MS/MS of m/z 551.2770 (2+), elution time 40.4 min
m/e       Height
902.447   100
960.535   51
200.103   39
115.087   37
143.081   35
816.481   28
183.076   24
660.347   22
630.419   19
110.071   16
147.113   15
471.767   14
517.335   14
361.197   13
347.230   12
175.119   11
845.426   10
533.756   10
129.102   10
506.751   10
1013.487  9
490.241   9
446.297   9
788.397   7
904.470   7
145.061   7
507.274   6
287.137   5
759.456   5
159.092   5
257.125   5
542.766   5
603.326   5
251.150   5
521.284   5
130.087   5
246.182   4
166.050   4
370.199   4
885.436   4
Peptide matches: {"AQGGQGLEWR": 0.99}
Molecular formula: C47H72N16O15
Theoretical neutral mass: 1100.5363 Da
Precursor error: +2.8 ppm
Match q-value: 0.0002
Species: Rattus norvegicus
Precursor neutral mass: 1100.539 Da
Fragment ions: 159.092 (imm W) | 175.119 (y1) | 183.076 (b2-17) | 200.103 (b2) | 257.125 (b3) | 361.197 (y2) | 490.241 (y3) | 506.751 (y9-18(2+)) | 542.766 (prec-17(2+)) | 603.326 (y4) | 660.347 (y5) | 788.397 (y6) | 845.426 (y7) | 902.447 (y8) | 1013.487 (y9-17)
Probably mixed in: AAGSGELAVTVK, charge 2, m/z 551.81; its peaks: 143.081 (b2) | 147.113 (y1) | 246.182 (y2) | 287.137 (b4) | 347.230 (y3) | 446.297 (y4) | 517.335 (y5) | 630.419 (y6) | 759.456 (y7) | 816.481 (y8) | 960.535 (y10)

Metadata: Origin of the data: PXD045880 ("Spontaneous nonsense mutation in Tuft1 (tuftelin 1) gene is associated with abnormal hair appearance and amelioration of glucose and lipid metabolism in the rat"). Sample: Rattus norvegicus. The sample: strain: BXH6 recombinant inbred; material: liver; genotype: wild type. Proteins were subjected to digestion with trypsin. Note that the data were acquired on Orbitrap Exploris 480 with HCD fragmentation.